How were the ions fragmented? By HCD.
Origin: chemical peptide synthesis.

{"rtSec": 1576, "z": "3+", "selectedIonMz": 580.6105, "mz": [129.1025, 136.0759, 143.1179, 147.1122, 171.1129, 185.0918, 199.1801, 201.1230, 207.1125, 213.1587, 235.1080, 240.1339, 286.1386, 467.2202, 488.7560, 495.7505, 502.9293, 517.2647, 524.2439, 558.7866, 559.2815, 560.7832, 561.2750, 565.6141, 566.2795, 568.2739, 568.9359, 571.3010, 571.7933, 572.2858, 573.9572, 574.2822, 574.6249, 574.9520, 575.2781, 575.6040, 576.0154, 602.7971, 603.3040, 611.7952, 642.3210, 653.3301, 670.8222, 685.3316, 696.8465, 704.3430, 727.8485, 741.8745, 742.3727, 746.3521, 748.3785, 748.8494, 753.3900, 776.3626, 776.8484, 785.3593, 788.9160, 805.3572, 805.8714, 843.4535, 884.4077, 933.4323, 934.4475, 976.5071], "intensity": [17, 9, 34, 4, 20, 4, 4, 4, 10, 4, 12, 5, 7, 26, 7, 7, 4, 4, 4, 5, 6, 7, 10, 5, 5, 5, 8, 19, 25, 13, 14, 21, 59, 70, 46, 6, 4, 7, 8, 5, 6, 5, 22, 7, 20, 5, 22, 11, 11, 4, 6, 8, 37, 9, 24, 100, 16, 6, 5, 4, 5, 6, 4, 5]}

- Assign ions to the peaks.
  - y1 +K, 147.1122
- y8(2+), 517.2647
- y9(2+) +S, 560.7832
- y10(2+) +Y, 642.3210
- y11(2+) +G, 670.8222
- y12(2+) +N, 727.8485
- y13(2+) +D, 785.3593
- b2 +GL, 171.1129
- b3 +D, 286.1386
- y1-H2O, 129.1025
- y13-H2O(2+), 776.3626
- y13-NH3(2+), 776.8484
- a2, 143.1179
- imm(Y), 136.0759

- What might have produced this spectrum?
  GLDNGYSISKFC(cam)NHK (prob. 99%)

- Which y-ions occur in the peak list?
  y1, y8, y9, y10, y11, y12 and y13.